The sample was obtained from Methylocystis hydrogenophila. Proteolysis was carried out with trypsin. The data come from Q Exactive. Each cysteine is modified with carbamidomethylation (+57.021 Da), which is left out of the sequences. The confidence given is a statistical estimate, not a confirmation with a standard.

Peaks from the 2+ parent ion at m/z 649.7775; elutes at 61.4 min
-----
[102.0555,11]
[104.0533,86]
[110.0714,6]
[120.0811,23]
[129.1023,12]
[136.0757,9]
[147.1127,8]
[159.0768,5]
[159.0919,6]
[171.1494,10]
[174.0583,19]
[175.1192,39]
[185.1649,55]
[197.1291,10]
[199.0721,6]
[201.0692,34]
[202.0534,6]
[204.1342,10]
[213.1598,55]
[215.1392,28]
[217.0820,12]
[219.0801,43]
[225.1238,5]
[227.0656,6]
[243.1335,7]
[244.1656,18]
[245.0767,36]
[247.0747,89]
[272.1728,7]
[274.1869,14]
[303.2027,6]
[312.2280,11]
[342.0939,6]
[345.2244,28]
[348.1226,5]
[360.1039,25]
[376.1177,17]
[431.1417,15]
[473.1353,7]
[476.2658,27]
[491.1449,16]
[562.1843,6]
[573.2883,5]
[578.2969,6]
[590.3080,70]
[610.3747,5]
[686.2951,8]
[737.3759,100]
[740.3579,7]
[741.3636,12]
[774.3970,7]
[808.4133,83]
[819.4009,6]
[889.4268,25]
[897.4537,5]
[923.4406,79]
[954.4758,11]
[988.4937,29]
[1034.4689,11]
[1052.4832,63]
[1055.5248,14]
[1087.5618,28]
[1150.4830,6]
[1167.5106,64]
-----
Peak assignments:
* 175.1192 = y_1
* 274.1869 = y_2
* 345.2244 = y_3
* 476.2658 = y_4
* 590.3080 = y_5
* 737.3759 = y_6
* 808.4133 = y_7
* 923.4406 = y_8
* 1052.4832 = y_9
* 1167.5106 = y_10
* 247.0747 = b_2
* 376.1177 = b_3
* 491.1449 = b_4
* 562.1843 = b_5
* 1034.4689 = y_9-H2O
* 1150.4830 = y_10-NH3
* 473.1353 = b_4-H2O
* 219.0801 = a_2
* 348.1226 = a_3
* 217.0820 = internal DE-CO
* 227.0656 = internal DE-H2O
* 245.0767 = internal DE
* 342.0939 = internal DED-H2O
* 360.1039 = internal DED
* 431.1417 = internal DEDA
* 102.0555 = imm E
* 104.0533 = imm M
* 120.0811 = imm F
Rank 1: MDEDAFNMAVR
Conf.: 0.99
Lower-ranked matches: none
Modifications: none; Calculated mass: 1297.5431 Da; Backbone bonds with an ion: 10 of 10; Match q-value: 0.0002; Observed mass: 1297.540 Da; Residues the ladder does not order: none